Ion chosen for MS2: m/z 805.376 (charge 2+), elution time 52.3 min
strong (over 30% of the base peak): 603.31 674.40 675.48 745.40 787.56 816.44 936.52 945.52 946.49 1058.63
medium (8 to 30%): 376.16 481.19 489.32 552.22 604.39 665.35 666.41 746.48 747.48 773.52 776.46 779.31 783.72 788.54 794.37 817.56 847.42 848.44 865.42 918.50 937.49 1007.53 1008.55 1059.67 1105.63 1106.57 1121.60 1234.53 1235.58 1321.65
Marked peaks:
- y3, 376.16
- y4, 489.32
- y5, 603.31
- y6, 674.40
- y7, 745.40
- y8, 816.44
- y9, 945.52
- y10, 1058.63
- b4, 481.19
- b5, 552.22
- b6, 665.35
- b7, 794.37
- b8, 865.42
- b9, 936.52
- b10, 1007.53
- b11, 1121.60
- b12, 1234.53
- b13, 1321.65
- b8-H2O, 847.42
- b9-H2O, 918.50
- y5 isotope, 604.39
- y6 isotope, 675.48
- y7 isotope, 746.48
- y8 isotope, 817.56
- b9 isotope, 937.49
- y9 isotope, 946.49
- y10 isotope, 1059.67
- b12 isotope, 1235.58
Rank 1: YSDDAIEAAANLSNR [99%]
PTMs: none
Bonds covered: 10 of 14
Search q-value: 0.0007
Order not fixed by the main ion series: Y1-D4, N14-R15

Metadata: The protease used was trypsin. The peptide ions were fragmented by CID; the mass spectrometer was LTQ Orbitrap Velos. Low-resolution MS/MS; allow 0.5 m/z on fragment masses.